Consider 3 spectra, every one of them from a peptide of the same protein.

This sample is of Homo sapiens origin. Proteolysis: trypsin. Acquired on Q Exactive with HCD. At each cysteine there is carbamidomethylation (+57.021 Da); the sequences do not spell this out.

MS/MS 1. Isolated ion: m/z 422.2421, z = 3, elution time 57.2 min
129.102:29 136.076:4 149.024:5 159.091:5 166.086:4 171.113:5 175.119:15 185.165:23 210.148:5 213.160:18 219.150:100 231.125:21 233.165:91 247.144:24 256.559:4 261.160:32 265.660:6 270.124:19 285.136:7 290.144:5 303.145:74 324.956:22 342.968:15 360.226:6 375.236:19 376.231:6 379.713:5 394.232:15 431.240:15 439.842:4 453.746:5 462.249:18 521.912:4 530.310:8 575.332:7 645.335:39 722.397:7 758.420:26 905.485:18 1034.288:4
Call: FVIFLDVKHF, 99%
Peak assignments: 166.086 = y1 | 185.165 = VI-CO internal | 213.160 = VI internal | 219.150 = a2 | 233.165 = IF-CO internal | 247.144 = b2 | 261.160 = IF internal | 265.660 = y4++ | 285.136 = y2-H2O | 303.145 = y2 | 360.226 = b3 | 379.713 = y6++ | 431.240 = y3 | 530.310 = y4 | 645.335 = y5 | 758.420 = y6 | 905.485 = y7

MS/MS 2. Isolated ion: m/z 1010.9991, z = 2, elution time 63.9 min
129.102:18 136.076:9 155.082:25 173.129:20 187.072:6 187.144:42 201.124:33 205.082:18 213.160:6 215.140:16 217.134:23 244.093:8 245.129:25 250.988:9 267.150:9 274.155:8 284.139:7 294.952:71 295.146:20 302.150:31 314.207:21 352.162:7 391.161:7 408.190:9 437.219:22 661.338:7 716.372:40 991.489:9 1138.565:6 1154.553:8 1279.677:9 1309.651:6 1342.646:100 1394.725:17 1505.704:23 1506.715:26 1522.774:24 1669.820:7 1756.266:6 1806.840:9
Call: TLGPFYPSRLFDQFFGE, 99%
Peak assignments: 136.076 = imm(Y) | 187.072 = y2-H2O | 187.144 = a2 | 205.082 = y2 | 215.140 = b2 | 302.150 = GPF internal | 391.161 = FDQ internal | 408.190 = PFY internal | 661.338 = b6-H2O | 716.372 = PSRLFD internal | 1279.677 = b11 | 1342.646 = y11 | 1394.725 = b12 | 1505.704 = y12 | 1506.715 = y12 M+1 | 1522.774 = b13 | 1669.820 = b14 | 1806.840 = y15

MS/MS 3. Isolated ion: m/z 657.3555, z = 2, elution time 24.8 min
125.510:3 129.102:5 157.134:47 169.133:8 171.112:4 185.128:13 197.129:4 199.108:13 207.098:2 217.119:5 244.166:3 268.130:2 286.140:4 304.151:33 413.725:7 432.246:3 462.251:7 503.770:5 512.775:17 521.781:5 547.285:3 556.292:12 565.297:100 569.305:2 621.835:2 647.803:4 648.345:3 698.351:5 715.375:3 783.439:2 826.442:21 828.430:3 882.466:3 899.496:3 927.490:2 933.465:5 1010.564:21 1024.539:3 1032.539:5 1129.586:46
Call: AIPVSREEKPTS, 99%
Peak assignments: 157.134 = a2 | 169.133 = PV-CO internal | 171.112 = PT-CO internal | 185.128 = b2 | 197.129 = PV internal | 199.108 = PT internal | 207.098 = y2 | 286.140 = y3-H2O | 304.151 = y3 | 432.246 = y4 | 556.292 = y10-H2O++ | 565.297 = y10++ | 569.305 = PVSRE internal | 621.835 = y11++ | 698.351 = PVSREE internal | 828.430 = y7-H2O | 882.466 = b8 | 933.465 = y8 | 1010.564 = b9 | 1032.539 = y9 | 1129.586 = y10

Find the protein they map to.
Alpha-crystallin A chain (CRYAA, P02489).

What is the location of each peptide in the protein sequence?
TLGPFYPSRLFDQFFGE (13-29), FVIFLDVKHF (71-80), AIPVSREEKPTS (158-169).

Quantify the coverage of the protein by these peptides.
They account for 39 of the protein's 173 residues (23%).